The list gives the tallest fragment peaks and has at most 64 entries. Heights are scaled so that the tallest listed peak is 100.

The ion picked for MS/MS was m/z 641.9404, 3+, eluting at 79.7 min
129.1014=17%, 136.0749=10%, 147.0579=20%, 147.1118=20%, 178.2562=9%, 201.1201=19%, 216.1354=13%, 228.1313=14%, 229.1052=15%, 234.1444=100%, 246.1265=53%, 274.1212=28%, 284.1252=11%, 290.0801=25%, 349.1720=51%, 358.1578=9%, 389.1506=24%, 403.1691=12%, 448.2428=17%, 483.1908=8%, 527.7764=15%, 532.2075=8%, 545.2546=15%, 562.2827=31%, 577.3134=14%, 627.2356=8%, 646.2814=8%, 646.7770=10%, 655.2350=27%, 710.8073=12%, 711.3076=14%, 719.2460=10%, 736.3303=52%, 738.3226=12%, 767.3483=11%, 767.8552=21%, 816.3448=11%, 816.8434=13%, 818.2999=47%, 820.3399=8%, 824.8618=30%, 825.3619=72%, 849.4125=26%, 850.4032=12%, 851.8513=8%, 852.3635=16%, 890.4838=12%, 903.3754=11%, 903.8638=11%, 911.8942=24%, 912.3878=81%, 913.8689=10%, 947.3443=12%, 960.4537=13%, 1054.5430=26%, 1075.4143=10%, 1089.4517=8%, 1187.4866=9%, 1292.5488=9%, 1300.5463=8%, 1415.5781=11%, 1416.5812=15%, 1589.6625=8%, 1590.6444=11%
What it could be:
- VC(pam)DIEYEQLC(pam)NVDSK plus an aluminium ion in place of three protons (+23.958 Da), site not determined 40%
Observed mass: 1922.799 Da
Peaks accounted for:
129.1014=17% <y1-H2O>, 136.0749=10% <imm(Y)>, 147.0579=20% <unknown>, 147.1118=20% <y1>, 178.2562=9% <unknown>, 201.1201=19% <unknown>, 216.1354=13% <y2-H2O>, 228.1313=14% <unknown>, 229.1052=15% <unknown>, 234.1444=100% <y2>, 246.1265=53% <a2>, 274.1212=28% <b2>, 284.1252=11% <unknown>, 290.0801=25% <unknown>, 349.1720=51% <y3>, 358.1578=9% <unknown>, 389.1506=24% <unknown>, 403.1691=12% <unknown>, 448.2428=17% <y4>, 483.1908=8% <unknown>, 527.7764=15% <unknown>, 532.2075=8% <unknown>, 545.2546=15% <y5-NH3>, 562.2827=31% <y5>, 577.3134=14% <unknown>, 627.2356=8% <a5>, 646.2814=8% <unknown>, 646.7770=10% <unknown>, 655.2350=27% <b5>, 710.8073=12% <unknown>, 711.3076=14% <unknown>, 719.2460=10% <unknown>, 736.3303=52% <y6>, 738.3226=12% <unknown>, 767.3483=11% <unknown>, 767.8552=21% <unknown>, 816.3448=11% <unknown>, 816.8434=13% <y13-H2O++>, 818.2999=47% <b6>, 820.3399=8% <unknown>, 824.8618=30% <unknown>, 825.3619=72% <unknown>, 849.4125=26% <y7>, 850.4032=12% <unknown>, 851.8513=8% <unknown>, 852.3635=16% <unknown>, 890.4838=12% <unknown>, 903.3754=11% <unknown>, 903.8638=11% <y14-H2O++>, 911.8942=24% <unknown>, 912.3878=81% <unknown>, 913.8689=10% <unknown>, 947.3443=12% <b7>, 960.4537=13% <y8-NH3>, 1054.5430=26% <unknown>, 1075.4143=10% <b8>, 1089.4517=8% <unknown>, 1187.4866=9% <unknown>, 1292.5488=9% <unknown>, 1300.5463=8% <unknown>, 1415.5781=11% <unknown>, 1416.5812=15% <unknown>, 1589.6625=8% <unknown>, 1590.6444=11% <unknown>

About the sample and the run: Conditions of this sample: organism: Saccharomyces cerevisiae. Cleaved with trypsin. Which fragmentation method? HCD.